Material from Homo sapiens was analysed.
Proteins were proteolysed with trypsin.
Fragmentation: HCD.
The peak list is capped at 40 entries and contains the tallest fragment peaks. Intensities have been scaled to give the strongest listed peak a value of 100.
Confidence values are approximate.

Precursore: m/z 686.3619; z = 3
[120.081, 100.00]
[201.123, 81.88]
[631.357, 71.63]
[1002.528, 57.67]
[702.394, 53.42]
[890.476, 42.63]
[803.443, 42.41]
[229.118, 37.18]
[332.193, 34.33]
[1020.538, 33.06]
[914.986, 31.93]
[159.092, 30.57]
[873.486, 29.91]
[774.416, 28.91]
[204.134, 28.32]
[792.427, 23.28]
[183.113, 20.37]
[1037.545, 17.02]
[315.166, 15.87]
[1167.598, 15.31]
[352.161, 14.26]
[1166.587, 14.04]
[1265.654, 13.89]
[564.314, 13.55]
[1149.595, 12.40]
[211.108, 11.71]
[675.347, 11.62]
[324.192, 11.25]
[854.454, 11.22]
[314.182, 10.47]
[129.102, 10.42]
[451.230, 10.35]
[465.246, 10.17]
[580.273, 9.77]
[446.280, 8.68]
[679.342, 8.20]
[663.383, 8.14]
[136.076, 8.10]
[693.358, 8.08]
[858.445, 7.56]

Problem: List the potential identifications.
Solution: {"EVLVDHVVEFSTAWLQGK": "99%"}

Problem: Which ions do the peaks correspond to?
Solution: y(2) at 204.134, y(3) at 332.193, y(5) at 631.357, y(6) at 702.394, y(7) at 803.443, y(8) at 890.476, y(9) at 1037.545, y(10) at 1166.587, y(11) at 1265.654, y(15) 2+ at 858.445, y(16) 2+ at 914.986, b(2) at 229.118, b(6) at 693.358, b(7) at 792.427, b(9) at 1020.538, b(10) at 1167.598, y(1)-H2O at 129.102, y(3)-H2O at 314.182, y(3)-NH3 at 315.166, b(2)-H2O at 211.108, b(3)-H2O at 324.192, b(6)-H2O at 675.347, b(7)-H2O at 774.416, b(8)-H2O at 873.486, b(9)-H2O at 1002.528, b(10)-H2O at 1149.595, a(2) at 201.123, internal-VDH at 352.161, internal-VDHV at 451.230, internal-LVDH at 465.246, imm(F) at 120.081, imm(W) at 159.092